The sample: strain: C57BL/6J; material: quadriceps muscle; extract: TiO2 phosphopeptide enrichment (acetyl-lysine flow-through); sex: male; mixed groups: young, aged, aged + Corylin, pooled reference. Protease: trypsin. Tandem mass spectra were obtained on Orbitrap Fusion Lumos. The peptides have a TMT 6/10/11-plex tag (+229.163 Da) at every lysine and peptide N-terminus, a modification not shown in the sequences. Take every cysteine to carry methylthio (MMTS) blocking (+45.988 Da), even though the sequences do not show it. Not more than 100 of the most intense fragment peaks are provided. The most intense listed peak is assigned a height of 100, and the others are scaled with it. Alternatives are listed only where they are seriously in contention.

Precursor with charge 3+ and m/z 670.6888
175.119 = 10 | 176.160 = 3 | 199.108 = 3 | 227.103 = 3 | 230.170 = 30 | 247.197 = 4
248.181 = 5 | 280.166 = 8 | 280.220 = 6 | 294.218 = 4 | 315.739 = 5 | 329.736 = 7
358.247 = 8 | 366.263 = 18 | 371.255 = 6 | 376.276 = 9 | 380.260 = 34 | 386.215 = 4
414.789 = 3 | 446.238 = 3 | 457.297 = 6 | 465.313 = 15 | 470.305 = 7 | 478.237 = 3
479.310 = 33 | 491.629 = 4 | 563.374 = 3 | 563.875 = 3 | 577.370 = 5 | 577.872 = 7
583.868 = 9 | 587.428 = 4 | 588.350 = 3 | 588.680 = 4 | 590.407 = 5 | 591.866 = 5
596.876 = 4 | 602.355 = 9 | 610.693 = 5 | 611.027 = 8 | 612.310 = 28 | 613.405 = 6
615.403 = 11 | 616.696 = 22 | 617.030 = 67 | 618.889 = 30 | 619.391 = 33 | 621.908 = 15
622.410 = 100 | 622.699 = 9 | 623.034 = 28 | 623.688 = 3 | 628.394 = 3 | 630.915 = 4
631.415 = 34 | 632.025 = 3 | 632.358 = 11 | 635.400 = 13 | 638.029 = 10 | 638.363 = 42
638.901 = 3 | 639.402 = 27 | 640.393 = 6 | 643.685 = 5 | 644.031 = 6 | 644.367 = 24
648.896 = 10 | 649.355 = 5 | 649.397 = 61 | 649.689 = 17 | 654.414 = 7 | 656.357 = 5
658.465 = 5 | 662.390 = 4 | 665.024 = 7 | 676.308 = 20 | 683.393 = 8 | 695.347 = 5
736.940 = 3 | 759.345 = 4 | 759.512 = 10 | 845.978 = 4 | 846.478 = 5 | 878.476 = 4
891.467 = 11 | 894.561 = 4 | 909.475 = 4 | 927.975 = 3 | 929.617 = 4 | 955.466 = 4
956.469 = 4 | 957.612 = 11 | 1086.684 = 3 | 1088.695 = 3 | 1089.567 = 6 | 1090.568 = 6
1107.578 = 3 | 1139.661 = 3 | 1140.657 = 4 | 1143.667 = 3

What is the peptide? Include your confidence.
KATPTPVT[Phospho]PEM[Oxidation]QR (99%)

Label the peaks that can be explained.
y1: 175.119
y5: 676.308
b1: 587.428
b1^2: 294.218
b2: 658.465
b2^2: 329.736
b3: 759.512
b3^2: 380.260
b5: 957.612
b5^2: 479.310
b7^2: 577.370
y3-64: 386.215
y5-64: 612.310
y6-98: 759.345
y8-98: 955.466
y8-98^2: 478.237
b3-18^2: 371.255
b5-18^2: 470.305
b8-98^2: 618.889
b12-18^2: 909.475
a5: 929.617
p-98^3: 638.029
p-64^3: 649.355
tag ion: 230.170
b8-98^2+i: 619.391
y8-98+i: 956.469

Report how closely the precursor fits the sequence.
The computed m/z is 670.6880; the error is therefore +1.1 ppm.

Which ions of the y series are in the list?
y1 and y5.

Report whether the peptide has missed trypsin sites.
missed=1; after K1.

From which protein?
Nebulin (Neb, A0A571BF58), residues 7167 to 7179 (shared; other genes: 1).